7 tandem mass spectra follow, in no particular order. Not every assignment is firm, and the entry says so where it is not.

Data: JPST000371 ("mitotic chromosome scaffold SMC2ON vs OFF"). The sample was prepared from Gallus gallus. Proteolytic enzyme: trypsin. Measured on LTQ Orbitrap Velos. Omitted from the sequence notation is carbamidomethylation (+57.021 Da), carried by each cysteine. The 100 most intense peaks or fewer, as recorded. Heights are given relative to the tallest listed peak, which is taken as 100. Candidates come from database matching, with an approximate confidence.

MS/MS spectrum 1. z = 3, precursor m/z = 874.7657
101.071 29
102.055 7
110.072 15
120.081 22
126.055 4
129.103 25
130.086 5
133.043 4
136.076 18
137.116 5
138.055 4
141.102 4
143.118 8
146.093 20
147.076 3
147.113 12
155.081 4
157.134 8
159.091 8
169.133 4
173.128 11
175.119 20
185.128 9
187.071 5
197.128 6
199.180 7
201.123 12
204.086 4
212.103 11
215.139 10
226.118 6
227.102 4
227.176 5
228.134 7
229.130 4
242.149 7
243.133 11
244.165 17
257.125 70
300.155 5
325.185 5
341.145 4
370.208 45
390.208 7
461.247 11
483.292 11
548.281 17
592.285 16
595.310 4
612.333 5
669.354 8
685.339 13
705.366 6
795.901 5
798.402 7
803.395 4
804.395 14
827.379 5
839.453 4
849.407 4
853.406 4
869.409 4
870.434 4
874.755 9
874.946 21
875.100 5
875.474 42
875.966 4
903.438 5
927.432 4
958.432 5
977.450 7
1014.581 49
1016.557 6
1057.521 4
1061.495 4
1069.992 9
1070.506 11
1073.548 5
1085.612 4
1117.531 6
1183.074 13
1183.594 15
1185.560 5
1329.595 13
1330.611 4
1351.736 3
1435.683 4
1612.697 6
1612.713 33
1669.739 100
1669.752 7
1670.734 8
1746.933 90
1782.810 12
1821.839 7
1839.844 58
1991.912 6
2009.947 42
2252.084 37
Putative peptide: QQLLADRQAFHMEQLKYAEM[Oxidation]R
Certainty: moderate
Competing matches: QQLLADRQAFHM[Oxidation]EQLKYAEMR, very low
The peaks do not settle the modification site.
Species: Gallus gallus
Observed mass: 2621.275 Da
Peak identities, assuming the first:
y1+: 175.119
y9++: 592.285
b2+: 257.125
b3+: 370.208
b4+: 483.292
b6+: 669.354
y17-H2O++: 1061.495
a1+: 101.071
a2+: 229.130
internal LAD: 300.155
imm E: 102.055
imm H: 110.072
imm F: 120.081
imm Y: 136.076

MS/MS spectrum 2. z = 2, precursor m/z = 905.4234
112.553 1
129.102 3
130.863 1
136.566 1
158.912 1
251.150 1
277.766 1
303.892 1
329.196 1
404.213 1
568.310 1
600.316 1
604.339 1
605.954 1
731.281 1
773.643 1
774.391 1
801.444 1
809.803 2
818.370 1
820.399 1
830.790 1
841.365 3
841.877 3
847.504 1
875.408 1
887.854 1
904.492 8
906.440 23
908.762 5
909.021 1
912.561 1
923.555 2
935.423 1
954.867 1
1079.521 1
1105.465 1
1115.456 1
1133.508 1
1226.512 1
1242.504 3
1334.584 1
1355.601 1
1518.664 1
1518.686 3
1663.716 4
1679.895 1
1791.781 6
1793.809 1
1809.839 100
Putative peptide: KYYLHDDREGEGAEK
Certainty: high
Competing matches: none found
Cleavages seen: 9 of 14
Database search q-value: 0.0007
Species: Gallus gallus
Observed mass: 1808.832 Da
Peak identities:
y4+: 404.213
y8+: 875.408
y10+: 1105.465
y12+: 1355.601
y13+: 1518.686
y14++: 841.365
b4+: 568.310
b6+: 820.399
b7+: 935.423
b14+: 1663.716
y1-H2O+: 129.102
precursor+: 1809.839

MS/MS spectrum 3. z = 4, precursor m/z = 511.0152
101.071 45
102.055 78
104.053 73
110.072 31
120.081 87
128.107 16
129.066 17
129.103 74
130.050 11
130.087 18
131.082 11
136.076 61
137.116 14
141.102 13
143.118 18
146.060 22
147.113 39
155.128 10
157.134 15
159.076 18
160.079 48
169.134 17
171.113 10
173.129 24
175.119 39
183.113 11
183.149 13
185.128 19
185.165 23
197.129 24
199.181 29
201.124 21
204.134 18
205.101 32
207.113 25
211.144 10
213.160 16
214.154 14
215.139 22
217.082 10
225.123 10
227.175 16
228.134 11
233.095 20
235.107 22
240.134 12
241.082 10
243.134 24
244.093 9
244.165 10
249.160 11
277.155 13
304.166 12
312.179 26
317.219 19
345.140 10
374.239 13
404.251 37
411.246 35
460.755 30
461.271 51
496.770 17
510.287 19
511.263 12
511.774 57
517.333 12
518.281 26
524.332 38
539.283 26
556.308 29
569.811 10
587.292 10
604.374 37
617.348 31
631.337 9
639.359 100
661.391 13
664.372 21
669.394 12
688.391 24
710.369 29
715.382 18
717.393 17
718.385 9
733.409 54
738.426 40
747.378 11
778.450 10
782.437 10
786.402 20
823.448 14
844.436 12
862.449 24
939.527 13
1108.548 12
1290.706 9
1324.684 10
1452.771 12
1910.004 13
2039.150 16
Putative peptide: MTGADIKLTDEQVDLVHR
Certainty: very high
Competing matches: none found
Cleavages seen: 10 of 17
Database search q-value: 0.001
Species: Gallus gallus
Observed mass: 2040.032 Da
Peak identities:
y1+: 175.119
y2+: 312.179
y3+: 411.246
y4+: 524.332
y5+: 639.359
y6+: 738.426
y11+: 1324.684
y12+: 1452.771
y17+: 1910.004
b2+: 233.095
y12-NH3++: 718.385
a2+: 205.101
internal GAD: 244.093
internal TGAD: 345.140
imm Q: 101.071
imm E: 102.055
imm M: 104.053
imm H: 110.072

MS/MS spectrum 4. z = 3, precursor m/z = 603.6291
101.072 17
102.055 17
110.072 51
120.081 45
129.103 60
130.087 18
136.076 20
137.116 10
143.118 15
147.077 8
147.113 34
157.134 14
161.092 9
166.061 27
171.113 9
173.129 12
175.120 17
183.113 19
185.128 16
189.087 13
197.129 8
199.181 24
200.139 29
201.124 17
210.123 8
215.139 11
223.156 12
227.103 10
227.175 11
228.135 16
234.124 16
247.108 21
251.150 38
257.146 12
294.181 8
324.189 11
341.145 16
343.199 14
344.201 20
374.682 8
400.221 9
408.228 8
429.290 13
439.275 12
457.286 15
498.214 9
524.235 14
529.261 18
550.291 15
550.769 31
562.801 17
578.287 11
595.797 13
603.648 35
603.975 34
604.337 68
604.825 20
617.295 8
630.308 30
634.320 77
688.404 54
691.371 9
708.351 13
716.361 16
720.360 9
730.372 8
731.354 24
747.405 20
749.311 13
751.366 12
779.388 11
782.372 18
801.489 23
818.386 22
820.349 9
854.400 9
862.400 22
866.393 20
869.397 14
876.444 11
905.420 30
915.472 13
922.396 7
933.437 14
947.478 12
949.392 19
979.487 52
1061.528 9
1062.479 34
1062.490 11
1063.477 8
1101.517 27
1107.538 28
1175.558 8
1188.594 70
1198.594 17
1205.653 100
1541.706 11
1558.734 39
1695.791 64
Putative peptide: IHCSLHNAEIPENFK
Certainty: very high
Competing matches: none found
Cleavages seen: 12 of 14
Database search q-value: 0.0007
Species: Gallus gallus
Observed mass: 1807.865 Da
Peak identities:
y1+: 147.113
y2+: 294.181
y3+: 408.228
y5+: 634.320
y6+: 747.405
y7+: 876.444
y8+: 947.478
y9+: 1061.528
y10+: 1198.594
y13+: 1558.734
y14+: 1695.791
b2+: 251.150
b4+: 498.214
b6++: 374.682
b7+: 862.400
b8+: 933.437
b9+: 1062.479
b10+: 1175.558
y1-H2O+: 129.103
y1-NH3+: 130.087
y5-NH3+: 617.295
y6-NH3+: 730.372
y13-NH3+: 1541.706
a2+: 223.156
internal PEN: 341.145
imm E: 102.055
imm H: 110.072
imm F: 120.081
b9+ M+1: 1063.477

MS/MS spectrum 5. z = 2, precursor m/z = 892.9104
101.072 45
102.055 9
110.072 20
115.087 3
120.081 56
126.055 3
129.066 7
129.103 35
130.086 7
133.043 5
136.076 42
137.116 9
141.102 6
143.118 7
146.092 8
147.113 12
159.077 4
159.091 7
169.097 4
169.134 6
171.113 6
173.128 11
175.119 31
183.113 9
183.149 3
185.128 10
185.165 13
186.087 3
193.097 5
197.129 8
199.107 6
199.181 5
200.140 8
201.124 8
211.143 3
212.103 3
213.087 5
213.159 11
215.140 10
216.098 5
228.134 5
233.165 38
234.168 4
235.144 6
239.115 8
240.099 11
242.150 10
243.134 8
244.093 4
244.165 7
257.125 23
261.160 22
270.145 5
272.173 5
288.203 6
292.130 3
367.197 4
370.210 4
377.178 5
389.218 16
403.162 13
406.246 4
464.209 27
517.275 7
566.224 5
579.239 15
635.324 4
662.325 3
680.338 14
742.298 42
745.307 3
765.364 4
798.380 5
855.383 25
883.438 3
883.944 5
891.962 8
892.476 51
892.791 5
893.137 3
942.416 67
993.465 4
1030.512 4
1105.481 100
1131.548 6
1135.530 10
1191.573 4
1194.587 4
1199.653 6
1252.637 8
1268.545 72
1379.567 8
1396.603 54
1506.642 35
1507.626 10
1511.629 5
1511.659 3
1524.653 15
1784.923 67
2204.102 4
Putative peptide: FLQQYYSIYDSSDR
Certainty: very high
Competing matches: none found
Cleavages seen: 11 of 13
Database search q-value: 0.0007
Species: Gallus gallus
Observed mass: 1783.806 Da
Peak identities:
y1+: 175.119
y3+: 377.178
y4+: 464.209
y5+: 579.239
y6+: 742.298
y7+: 855.383
y8+: 942.416
y9+: 1105.481
y10+: 1268.545
y11+: 1396.603
y12+: 1524.653
b2+: 261.160
b3+: 389.218
b4+: 517.275
b5+: 680.338
y11-NH3+: 1379.567
y12-H2O+: 1506.642
y12-NH3+: 1507.626
b5-H2O+: 662.325
a2+: 233.165
internal SI-CO: 173.128
internal SI-H2O: 183.113
internal SI: 201.124
internal LQ: 242.150
internal QQ: 257.125
internal QY: 292.130
internal LQQ: 370.210
imm Q: 101.072
imm F: 120.081
imm Y: 136.076
a2+ M+1: 234.168

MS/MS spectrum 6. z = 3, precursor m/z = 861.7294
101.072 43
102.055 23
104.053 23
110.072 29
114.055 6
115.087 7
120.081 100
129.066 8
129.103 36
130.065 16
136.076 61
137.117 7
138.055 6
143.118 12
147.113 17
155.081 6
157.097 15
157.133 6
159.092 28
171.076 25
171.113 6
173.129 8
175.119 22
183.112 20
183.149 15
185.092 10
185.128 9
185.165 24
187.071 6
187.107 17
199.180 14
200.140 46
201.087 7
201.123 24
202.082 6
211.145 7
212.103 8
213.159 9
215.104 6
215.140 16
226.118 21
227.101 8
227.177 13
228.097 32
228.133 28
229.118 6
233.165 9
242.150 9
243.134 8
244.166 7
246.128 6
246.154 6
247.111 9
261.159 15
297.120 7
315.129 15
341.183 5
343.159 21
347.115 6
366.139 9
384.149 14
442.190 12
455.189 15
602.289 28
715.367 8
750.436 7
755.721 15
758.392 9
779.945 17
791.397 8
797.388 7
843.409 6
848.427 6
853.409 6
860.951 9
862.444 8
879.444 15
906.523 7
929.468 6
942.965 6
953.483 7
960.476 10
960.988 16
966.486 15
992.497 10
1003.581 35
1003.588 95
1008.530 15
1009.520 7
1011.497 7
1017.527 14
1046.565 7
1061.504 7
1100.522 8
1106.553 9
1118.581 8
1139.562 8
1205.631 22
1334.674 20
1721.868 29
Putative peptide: [Acetyl]-AGGSSAGEWCLMESDPGVFTELIK
Certainty: high
Competing matches: none found
Cleavages seen: 10 of 23
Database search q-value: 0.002
Observed mass: 2582.166 Da
Peak identities:
y1+: 147.113
y6+: 750.436
y8+: 906.523
y9+: 1003.581
y11+: 1205.631
y12+: 1334.674
b1+: 114.055
b2+: 171.076
b3+: 228.097
b4+: 315.129
y1-H2O+: 129.103
b4-H2O+: 297.120
b5-H2O+: 384.149
b6-H2O+: 455.189
internal GGS: 202.082
imm E: 102.055
imm M: 104.053
imm F: 120.081
imm W: 159.092

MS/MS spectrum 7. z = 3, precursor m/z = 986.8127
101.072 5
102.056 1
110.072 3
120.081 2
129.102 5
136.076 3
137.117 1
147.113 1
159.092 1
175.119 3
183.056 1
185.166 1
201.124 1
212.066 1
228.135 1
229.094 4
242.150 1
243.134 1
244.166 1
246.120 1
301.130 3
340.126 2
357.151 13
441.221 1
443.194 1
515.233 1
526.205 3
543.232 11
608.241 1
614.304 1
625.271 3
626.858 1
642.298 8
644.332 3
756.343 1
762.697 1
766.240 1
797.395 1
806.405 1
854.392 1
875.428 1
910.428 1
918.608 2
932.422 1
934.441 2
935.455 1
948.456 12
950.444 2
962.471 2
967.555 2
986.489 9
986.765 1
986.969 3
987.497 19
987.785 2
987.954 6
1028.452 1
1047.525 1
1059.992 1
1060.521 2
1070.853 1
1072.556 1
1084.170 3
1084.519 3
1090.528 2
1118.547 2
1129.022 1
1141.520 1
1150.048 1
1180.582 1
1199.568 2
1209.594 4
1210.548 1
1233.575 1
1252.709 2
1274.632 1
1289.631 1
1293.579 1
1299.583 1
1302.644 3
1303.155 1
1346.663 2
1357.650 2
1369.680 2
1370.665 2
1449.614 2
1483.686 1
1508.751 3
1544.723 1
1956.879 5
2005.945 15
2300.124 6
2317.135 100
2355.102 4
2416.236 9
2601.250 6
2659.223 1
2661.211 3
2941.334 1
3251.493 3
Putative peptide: NNQWVPTLPNSSHHLDAVPCSTTINR
Certainty: high
Competing matches: none found
Cleavages seen: 12 of 25
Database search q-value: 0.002
Observed mass: 2957.416 Da
Peak identities:
y1+: 175.119
y8+: 948.456
y9+: 1047.525
y10+: 1118.547
y11+: 1233.575
y12+: 1346.663
y18+: 2005.945
y21+: 2317.135
y22+: 2416.236
b2+: 229.094
b3+: 357.151
b4+: 543.232
b5+: 642.298
b21+: 2355.102
y21-NH3+: 2300.124
y21-H2O++: 1150.048
b2-NH3+: 212.066
b3-NH3+: 340.126
b4-NH3+: 526.205
b5-NH3+: 625.271
a4+: 515.233
a5+: 614.304
internal IN: 228.135
imm Q: 101.072
imm H: 110.072
imm W: 159.092